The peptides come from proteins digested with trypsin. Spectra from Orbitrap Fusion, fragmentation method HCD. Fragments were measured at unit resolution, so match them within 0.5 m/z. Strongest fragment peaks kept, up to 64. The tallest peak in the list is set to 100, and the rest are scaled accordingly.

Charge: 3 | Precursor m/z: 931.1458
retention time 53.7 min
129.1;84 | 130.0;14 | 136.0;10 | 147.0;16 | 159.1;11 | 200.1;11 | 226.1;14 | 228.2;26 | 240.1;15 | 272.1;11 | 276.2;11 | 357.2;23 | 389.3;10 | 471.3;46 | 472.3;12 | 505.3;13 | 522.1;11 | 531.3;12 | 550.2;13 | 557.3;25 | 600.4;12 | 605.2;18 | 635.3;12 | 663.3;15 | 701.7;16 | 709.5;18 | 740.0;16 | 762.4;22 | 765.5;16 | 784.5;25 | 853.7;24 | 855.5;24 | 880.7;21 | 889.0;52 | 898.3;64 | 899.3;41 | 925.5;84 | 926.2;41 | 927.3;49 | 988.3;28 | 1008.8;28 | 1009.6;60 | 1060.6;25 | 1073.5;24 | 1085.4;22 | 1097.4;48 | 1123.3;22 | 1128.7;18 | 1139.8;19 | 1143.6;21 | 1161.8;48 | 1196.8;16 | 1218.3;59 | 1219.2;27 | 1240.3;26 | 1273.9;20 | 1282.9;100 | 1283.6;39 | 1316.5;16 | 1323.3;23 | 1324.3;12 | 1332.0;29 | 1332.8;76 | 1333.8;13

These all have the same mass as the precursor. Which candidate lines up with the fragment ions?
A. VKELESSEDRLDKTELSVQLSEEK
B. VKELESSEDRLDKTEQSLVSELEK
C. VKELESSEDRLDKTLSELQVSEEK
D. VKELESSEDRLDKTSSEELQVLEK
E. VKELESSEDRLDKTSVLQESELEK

The peptide is VKELESSEDRLDKTEQSLVSELEK (B).

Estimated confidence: very high
Annotated peaks:
129.1 y1-H2O
147.0 y1
200.1 a2
228.2 b2
276.2 y2
357.2 b3
389.3 y3
605.2 y5
701.7 b12^2
765.5 b13^2
880.7 b15^2
898.3 y23^3
925.5 prec-H2O^3
988.3 b17^2
1097.4 y19^2
1128.7 b20-H2O^2
1143.6 y10-H2O
1161.8 y20^2 or y10
1218.3 y21^2
1282.9 y22^2
1323.3 b23^2